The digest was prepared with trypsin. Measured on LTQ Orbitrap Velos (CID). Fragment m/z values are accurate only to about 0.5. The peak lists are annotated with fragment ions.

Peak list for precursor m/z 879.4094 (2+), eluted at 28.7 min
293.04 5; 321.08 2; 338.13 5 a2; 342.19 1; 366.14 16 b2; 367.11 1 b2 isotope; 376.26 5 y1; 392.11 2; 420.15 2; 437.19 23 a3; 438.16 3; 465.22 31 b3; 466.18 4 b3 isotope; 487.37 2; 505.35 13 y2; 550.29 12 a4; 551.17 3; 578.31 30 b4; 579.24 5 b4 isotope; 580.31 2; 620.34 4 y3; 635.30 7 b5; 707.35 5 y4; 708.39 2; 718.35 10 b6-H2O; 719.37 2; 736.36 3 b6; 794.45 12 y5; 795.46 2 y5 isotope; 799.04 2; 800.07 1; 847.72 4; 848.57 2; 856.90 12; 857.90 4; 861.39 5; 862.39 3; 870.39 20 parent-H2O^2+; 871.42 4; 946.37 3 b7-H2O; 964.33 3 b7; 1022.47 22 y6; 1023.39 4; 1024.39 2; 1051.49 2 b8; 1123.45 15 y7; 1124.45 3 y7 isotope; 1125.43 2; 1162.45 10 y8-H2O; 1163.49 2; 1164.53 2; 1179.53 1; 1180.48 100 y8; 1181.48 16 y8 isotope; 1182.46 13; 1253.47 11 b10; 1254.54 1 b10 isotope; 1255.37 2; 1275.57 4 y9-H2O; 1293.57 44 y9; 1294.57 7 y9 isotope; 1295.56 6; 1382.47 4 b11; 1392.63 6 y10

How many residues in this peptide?
Length: 12 residues.

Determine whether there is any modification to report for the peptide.
Yes. Reportable: N-ethylmaleimide on C1, N-ethylmaleimide on C7 and a TMT 6/10/11-plex tag on K12.

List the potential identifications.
{"C[+125.0477]HVIGTC[+125.0477]SSDEK[+229.1629]": 0.99}